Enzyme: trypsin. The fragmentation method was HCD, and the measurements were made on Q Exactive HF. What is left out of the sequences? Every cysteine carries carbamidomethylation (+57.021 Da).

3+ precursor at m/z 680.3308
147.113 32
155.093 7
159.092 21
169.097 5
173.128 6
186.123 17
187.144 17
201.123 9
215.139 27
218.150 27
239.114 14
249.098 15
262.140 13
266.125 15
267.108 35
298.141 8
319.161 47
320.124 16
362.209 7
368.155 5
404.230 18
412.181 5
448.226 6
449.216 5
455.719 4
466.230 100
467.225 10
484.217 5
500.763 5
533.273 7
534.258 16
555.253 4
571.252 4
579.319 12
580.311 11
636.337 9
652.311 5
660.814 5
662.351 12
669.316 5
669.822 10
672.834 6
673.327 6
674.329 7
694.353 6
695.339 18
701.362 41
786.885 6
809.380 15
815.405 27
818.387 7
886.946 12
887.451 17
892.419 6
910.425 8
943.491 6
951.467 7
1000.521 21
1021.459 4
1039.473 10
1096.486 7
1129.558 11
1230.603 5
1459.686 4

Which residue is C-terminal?
Lysine (K).

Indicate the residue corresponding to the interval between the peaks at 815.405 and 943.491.
Peak-to-peak difference 128.086; matches lysine (K), residue mass 128.095.

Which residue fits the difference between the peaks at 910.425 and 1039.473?
The two peaks differ by 129.048; this matches glutamate (E), residue mass 129.043.

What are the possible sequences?
HQ[Deamidated]TVLDNTEGKNPAEWAK
Probability correct: 0.95
Alternative assignments: -

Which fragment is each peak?
| m/z | ion |
|---|---|
| 147.11 | y1 |
| 159.09 | W immonium |
| 169.10 | int(PA) |
| 186.12 | int(GK) |
| 201.12 | y2-NH3 |
| 218.15 | y2 |
| 239.11 | a2 |
| 249.10 | b2-H2O |
| 267.11 | b2 |
| 298.14 | int(PAE) |
| 368.16 | b3 |
| 404.23 | y3 |
| 412.18 | int(NPAE) |
| 449.22 | b4-H2O |
| 455.72 | b8^2 |
| 467.23 | b4 |
| 484.22 | int(PAEW) |
| 500.76 | y9^2 |
| 533.27 | y4 |
| 555.25 | int(PAEWA) |
| 580.31 | b5 |
| 660.81 | b12-H2O^2 |
| 669.82 | b12^2 |
| 672.83 | y12^2 |
| 674.33 | precursor-H2O^3 |
| 695.34 | b6 |
| 701.36 | y6 |
| 786.89 | y14^2 |
| 809.38 | b7 |
| 815.41 | y7 |
| 818.39 | b15^2 |
| 886.95 | y16^2 |
| 887.45 | y16^2+i |
| 892.42 | b8-H2O |
| 910.43 | b8 |
| 943.49 | y8 |
| 951.47 | y17^2 |
| 1000.52 | y9 |
| 1021.46 | b9-H2O |
| 1039.47 | b9 |
| 1096.49 | b10 |
| 1129.56 | y10 |
| 1230.60 | y11 |
| 1459.69 | y13 |

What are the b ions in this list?
b2, b3, b4, b5, b6, b7, b8, b9, b10, b12 and b15.

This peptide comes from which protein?
Serotransferrin (Tf, Q921I1), residues 555 to 572 (other genes whose proteins hold it: 1).

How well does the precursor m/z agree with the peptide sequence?
Computed m/z 680.3325, giving -2.5 ppm error.